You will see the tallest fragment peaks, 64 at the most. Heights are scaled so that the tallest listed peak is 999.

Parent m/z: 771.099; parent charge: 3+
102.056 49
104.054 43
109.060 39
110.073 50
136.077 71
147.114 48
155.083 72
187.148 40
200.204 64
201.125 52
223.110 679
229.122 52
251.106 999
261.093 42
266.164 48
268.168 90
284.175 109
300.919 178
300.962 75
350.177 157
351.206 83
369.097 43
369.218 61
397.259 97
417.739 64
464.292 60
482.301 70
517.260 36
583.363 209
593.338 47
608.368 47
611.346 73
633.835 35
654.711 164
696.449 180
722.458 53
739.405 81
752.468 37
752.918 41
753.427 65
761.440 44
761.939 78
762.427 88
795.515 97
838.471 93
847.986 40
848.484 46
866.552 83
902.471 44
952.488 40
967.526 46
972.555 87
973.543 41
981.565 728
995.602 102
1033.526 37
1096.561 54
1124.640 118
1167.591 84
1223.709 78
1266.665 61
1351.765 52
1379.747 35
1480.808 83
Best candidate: SYVPGLTIEQVEEAVISVLHK
Probability: 0.99
Molecular formula: C105H171N25O33 | Intensity explained: 72% | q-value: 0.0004 | Order taken from the database: S1-Y2, P4-L6, T7-I8, S17-V18
Fragment assignments:
102.056 49 imm. E
104.054 43 ?
109.060 39 ?
110.073 50 imm. H
136.077 71 imm. Y
147.114 48 y1+
155.083 72 int. PG
187.148 40 ?
200.204 64 ?
201.125 52 int. IS
223.110 679 a2+
229.122 52 int. VE
251.106 999 b2+
261.093 42 ?
266.164 48 y2-H2O+
268.168 90 int. PGL
284.175 109 y2+
300.919 178 ?
300.962 75 ?
350.177 157 b3+
351.206 83 ?
369.097 43 ?
369.218 61 int. PGLT
397.259 97 y3+
417.739 64 ?
464.292 60 ?
482.301 70 int. PGLTI
517.260 36 ?
583.363 209 y5+
593.338 47 ?
608.368 47 ?
611.346 73 int. PGLTIE
633.835 35 ?
654.711 164 y18+++
696.449 180 y6+
722.458 53 ?
739.405 81 ?
752.468 37 ?
752.918 41 ?
753.427 65 ?
761.440 44 ?
761.939 78 ?
762.427 88 ?
795.515 97 y7+
838.471 93 ?
847.986 40 y15++
848.484 46 y15++ iso1
866.552 83 y8+
902.471 44 ?
952.488 40 ?
967.526 46 ?
972.555 87 y18-H2O++
973.543 41 ?
981.565 728 y18++
995.602 102 y9+
1033.526 37 ?
1096.561 54 ?
1124.640 118 y10+
1167.591 84 ?
1223.709 78 y11+
1266.665 61 ?
1351.765 52 y12+
1379.747 35 ?
1480.808 83 y13+

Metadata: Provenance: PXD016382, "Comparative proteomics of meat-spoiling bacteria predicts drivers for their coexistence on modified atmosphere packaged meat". Sample conditions: material: bacterial cells; medium: meat simulation medium; time: exponential growth phase. The digestion used trypsin. Fragmentation was carried out by HCD, with Q Exactive HF-X as the instrument.